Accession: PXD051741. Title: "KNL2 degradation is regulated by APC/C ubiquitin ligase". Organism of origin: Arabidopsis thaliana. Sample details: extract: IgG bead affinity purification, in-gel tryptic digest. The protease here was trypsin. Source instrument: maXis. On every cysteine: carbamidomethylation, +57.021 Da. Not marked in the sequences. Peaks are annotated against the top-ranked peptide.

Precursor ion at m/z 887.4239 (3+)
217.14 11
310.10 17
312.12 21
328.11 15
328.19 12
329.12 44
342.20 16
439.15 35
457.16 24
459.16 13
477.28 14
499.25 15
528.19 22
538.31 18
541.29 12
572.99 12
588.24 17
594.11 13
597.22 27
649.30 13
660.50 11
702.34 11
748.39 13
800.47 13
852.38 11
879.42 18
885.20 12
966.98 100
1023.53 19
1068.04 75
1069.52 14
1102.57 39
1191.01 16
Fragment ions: y5 (649.30) | y6 +V (748.39) | y16^2 (966.98) | y17^2 +I (1023.53) | y19^2 +AS (1102.57) | b3 +(-17.03)-QSE (328.11) | b4 +E (457.16) | b5 +A (528.19) | b3-H2O (310.10) | b4-H2O (439.15) | b6-H2O (597.22) | int(ELV) (342.20)
Suggested sequence: (-17.03)-QSEEASIDDLMELVQQIVAFHM(+15.99)K (confidence 90%)
Mods: cyclisation to pyroglutamate on the N-terminus and oxidation on M22; Chemical formula: C115H182N28O40S2; Precursor error: -0.4 ppm; Share of listed intensity explained: 47%; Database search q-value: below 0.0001; From protein: 26S proteasome non-ATPase regulatory subunit 2 homolog A (RPN1A, Q9SIV2); Protein positions: 170-192; Taxon: Arabidopsis thaliana